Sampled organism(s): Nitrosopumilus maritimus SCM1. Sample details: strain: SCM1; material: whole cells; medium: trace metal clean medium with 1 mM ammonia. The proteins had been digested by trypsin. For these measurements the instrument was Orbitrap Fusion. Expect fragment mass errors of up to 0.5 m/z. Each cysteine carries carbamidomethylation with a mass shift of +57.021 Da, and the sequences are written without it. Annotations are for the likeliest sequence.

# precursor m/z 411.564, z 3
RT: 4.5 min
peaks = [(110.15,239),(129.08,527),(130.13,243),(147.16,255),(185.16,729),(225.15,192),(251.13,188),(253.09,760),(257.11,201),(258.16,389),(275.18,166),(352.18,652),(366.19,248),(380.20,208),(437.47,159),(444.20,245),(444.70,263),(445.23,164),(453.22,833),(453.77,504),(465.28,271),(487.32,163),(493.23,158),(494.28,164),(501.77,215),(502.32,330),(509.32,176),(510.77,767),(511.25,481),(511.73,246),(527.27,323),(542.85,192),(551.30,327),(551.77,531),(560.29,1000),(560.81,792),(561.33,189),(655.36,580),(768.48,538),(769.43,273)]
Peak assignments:
- 147.16: y1 +K
- 275.18: y2 +Q
- 527.27: y4 +DH
- 655.36: y5 +K
- 768.48: y6 +I
- 453.22: y7²⁺ +H
- 510.77: y8²⁺ +D
- 560.29: y9²⁺ +V
- 465.28: b4
- 129.08: y1-H2O
- 509.32: y4-H2O
- 501.77: y8-H2O²⁺
- 185.16: a2
- 257.11: y6³⁺ or y2-H2O
- 110.15: immonium H
- 769.43: y6 M+1
Best candidate: IVDHIKDHQK (confident, 99%)
Mods: none; Chemical formula: C54H89N17O16; Monoisotopic mass: 1231.6673 Da; Backbone bonds with an ion: 8 of 9; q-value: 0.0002; Source protein: Adenylate kinase (adkA, A9A5A0); Location: 24-33; Taxon: Nitrosopumilus maritimus; Observed mass: 1231.670 Da; Stretches of unproven order: D7-H8